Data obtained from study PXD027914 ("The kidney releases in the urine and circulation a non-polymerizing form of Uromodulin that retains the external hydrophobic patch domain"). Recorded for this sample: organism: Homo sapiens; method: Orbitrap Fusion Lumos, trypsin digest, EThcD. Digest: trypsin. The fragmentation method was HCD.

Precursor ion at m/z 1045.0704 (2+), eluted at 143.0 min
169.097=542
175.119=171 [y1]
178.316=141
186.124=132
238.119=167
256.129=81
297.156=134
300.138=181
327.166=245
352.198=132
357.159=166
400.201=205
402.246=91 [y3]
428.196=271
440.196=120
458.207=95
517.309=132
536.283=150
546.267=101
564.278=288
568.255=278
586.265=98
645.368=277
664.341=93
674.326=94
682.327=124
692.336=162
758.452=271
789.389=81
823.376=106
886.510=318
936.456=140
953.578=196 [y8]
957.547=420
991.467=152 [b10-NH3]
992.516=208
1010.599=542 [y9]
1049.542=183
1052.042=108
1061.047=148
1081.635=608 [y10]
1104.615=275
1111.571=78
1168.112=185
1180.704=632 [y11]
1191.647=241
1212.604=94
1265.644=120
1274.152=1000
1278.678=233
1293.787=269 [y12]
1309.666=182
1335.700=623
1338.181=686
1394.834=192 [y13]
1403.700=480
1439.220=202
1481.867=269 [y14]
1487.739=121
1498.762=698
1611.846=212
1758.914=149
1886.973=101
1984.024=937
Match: SSGFTQSTIVAGPLLLDLNR
Conf.: fairly high
Not ruled out: none
Modifications: none
Elemental formula: C92H153N25O30
Theoretical neutral mass: 2088.1215 Da
Precursor mass error: +2.3 ppm
Matched intensity: 19%
Cleavages seen: 9 of 19
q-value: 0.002
Residues the ladder does not order: S1-Q6, P13-D17, L18-N19